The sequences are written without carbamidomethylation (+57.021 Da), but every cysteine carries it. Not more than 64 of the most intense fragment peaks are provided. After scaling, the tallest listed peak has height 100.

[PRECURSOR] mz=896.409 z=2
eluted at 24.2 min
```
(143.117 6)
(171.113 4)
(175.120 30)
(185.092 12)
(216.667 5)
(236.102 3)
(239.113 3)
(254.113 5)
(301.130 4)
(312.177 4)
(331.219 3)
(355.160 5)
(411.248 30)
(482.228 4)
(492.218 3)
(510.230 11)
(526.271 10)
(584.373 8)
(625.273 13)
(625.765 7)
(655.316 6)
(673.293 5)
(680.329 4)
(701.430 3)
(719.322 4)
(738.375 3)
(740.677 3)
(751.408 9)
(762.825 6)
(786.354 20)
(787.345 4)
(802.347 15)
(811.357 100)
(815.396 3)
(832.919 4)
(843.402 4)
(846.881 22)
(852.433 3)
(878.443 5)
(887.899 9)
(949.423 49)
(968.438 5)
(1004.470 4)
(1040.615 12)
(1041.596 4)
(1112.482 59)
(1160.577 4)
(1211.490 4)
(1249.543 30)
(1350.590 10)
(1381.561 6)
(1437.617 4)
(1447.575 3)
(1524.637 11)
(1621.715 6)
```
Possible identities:
  VAPSSTHYYMEDVHR: confident, 99%
Mods: none
Calculated monoisotopic mass: 1790.8046 Da
Share of listed intensity explained: 81%
Bond coverage: 14 of 14
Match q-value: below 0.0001
Source protein: Dihydroxy-acid dehydratase (ilvD, Q0RAS3)
Position in protein: 302-316
Organism: Frankia alni
Order not fixed by the main ion series: none
Ion assignments:
- 811.357: y13++
- 1112.482: y8+
- 949.423: y7+
- 175.120: y1+
- 1249.543: y9+
- 411.248: y3+
- 846.881: y14++
- 786.354: y6+
- 802.347: y13-H2O++
- 625.273: y9++
- 185.092: int PS
- 1524.637: y12+
- 510.230: int PSSTH
- 1350.590: y10+
- 526.271: y4+
- 887.899: p-NH3++
- 1621.715: y13+
- 655.316: y5+
- 143.117: a2+
- 1381.561: b12+
- 762.825: y12++
- 673.293: int PSSTHY
- 843.402: b8+
- 312.177: y2+
- 301.130: int HY
- 1437.617: y11+
- 719.322: y11++
- 171.113: b2+
- 680.329: b7+
- 239.113: int TH

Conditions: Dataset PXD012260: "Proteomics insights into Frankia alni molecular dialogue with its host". Source organism: Frankia alni ACN14a. Experimental condition: strain: ACN14a. The proteins were cleaved with trypsin. Spectra were acquired on Q Exactive.